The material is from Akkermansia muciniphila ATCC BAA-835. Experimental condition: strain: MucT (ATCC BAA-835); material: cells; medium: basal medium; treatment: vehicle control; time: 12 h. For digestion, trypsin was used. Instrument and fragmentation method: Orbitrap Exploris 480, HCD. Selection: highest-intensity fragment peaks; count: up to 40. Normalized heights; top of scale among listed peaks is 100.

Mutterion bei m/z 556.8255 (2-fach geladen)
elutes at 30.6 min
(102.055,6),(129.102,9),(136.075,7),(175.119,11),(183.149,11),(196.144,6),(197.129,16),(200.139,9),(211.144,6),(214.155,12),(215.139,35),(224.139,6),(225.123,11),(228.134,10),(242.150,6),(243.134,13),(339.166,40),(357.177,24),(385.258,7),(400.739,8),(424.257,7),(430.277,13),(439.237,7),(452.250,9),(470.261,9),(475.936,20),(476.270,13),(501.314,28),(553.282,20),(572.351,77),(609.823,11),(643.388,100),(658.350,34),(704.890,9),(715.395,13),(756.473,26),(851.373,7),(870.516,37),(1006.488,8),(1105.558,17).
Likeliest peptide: ELNLAAAALAR (confidence 99%)
Modifications: none | Chemical formula: C48H85N15O15 | Calculated monoisotopic mass: 1111.6350 Da | Error: +1.3 ppm | From protein: Methionine synthase (Amuc_1961, B2UNQ8) | Precursor neutral mass: 1111.636 Da | Order not shown by the fragments: E1-L2, A8-A10
Labelled peaks:
102.055  a1
175.119  y1
200.139  int LN-CO
215.139  a2
225.123  b2-H2O
228.134  int LN
243.134  b2
339.166  b3-H2O
357.177  b3
430.277  y4
452.250  b4-H2O
470.261  b4
501.314  y5
572.351  y6
643.388  y7
756.473  y8
870.516  y9